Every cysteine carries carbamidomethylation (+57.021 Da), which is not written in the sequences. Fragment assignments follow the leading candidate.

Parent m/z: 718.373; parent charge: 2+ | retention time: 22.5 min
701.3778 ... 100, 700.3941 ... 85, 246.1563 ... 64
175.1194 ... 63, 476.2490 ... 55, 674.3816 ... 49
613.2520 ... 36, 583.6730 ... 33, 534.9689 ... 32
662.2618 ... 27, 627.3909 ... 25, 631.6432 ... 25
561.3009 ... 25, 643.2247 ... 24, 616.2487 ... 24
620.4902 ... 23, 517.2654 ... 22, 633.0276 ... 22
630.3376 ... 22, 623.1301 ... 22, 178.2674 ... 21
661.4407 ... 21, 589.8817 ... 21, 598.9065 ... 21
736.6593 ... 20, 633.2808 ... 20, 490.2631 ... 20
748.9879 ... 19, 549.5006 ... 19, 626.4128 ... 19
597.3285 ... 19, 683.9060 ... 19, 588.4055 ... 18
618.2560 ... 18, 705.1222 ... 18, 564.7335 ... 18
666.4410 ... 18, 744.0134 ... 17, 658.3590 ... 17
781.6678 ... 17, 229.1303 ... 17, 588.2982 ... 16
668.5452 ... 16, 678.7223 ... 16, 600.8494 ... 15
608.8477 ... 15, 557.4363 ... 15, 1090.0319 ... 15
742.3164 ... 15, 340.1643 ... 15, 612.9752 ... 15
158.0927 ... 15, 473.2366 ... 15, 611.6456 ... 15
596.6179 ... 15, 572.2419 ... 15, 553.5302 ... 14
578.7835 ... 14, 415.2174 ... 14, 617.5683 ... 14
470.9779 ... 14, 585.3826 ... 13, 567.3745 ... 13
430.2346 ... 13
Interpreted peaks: no ion series assigned
Rank 1: no reliable match
Measured neutral mass: 1434.731 Da

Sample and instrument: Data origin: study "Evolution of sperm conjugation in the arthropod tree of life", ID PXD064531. Conditions of this sample: organism: Cuerna striata; material: spermatostyles (pooled from several males); extract: SDS-PAGE gel slice, in-gel tryptic digest; fraction: gel slice 2. The digest was prepared with trypsin. Measured on Orbitrap Fusion Lumos.